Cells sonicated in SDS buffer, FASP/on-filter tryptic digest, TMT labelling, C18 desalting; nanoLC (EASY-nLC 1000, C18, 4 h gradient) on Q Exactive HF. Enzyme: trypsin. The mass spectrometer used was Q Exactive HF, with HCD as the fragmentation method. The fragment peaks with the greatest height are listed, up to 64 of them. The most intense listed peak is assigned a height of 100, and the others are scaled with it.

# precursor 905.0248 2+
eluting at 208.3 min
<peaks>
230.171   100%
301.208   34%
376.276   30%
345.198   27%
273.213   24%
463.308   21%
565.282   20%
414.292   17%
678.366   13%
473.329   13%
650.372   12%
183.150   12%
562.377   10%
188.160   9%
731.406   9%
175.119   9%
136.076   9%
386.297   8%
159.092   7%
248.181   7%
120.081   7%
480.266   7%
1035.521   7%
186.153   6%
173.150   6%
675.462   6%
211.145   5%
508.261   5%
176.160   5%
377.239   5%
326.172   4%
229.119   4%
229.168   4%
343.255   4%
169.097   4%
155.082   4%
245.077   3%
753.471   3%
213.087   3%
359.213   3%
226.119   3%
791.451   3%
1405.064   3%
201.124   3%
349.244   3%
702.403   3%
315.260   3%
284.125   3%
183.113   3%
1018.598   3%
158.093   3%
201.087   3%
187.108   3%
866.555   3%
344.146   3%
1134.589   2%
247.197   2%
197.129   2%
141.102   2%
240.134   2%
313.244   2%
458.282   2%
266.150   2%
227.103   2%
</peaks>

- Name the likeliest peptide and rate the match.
  1. (tmt)-DYGIIDEVLVSK(tmt) 99%

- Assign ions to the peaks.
  m/z 376.276: y1
m/z 463.308: y2
m/z 562.377: y3
m/z 675.462: y4
m/z 1018.598: y7
m/z 345.198: b1
m/z 508.261: b2
m/z 565.282: b3
m/z 678.366: b4
m/z 791.451: b5
m/z 1035.521: b7
m/z 1134.589: b8
m/z 480.266: a2
m/z 650.372: a4
m/z 344.146: internal-DEV
m/z 136.076: Imm-Y
m/z 230.171: whole tag

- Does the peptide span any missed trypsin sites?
  The peptide contains none.

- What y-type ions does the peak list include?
  y1, y2, y3, y4 and y7.